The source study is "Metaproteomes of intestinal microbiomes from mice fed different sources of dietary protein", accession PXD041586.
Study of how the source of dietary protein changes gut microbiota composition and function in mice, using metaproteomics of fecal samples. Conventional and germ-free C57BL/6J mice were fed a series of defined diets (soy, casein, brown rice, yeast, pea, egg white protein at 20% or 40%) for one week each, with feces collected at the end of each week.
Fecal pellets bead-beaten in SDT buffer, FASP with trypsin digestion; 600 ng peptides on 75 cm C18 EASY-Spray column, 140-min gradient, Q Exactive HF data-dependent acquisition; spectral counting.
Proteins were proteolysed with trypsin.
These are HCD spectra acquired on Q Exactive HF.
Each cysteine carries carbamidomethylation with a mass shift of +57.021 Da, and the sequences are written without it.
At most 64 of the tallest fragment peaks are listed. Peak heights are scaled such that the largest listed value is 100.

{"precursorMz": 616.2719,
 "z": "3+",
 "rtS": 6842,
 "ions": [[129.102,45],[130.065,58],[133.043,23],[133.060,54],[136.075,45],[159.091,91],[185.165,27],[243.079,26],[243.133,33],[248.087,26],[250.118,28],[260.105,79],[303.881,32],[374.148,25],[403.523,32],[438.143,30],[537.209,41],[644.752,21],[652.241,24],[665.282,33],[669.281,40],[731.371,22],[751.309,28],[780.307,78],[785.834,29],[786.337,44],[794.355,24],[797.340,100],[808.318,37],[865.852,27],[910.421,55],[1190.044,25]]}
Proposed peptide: VCNYVDWIQNTIADN + a sodium ion in place of a proton (+21.982 Da) (site open) (confidence 90%)
Protein match: Anionic trypsin-2 (Prss2, P07146)
Residues: 232-246
Peak identities: y1 (133.060); y6 (669.281); y7 (797.340); y8 (910.421); b2 (260.105); b3 (374.148); b4 (537.209); b6 (751.309); y7-NH3 (780.307); int. CNY (438.143); Imm-C(cam) (133.043); Imm-Y (136.075); Imm-W (159.091)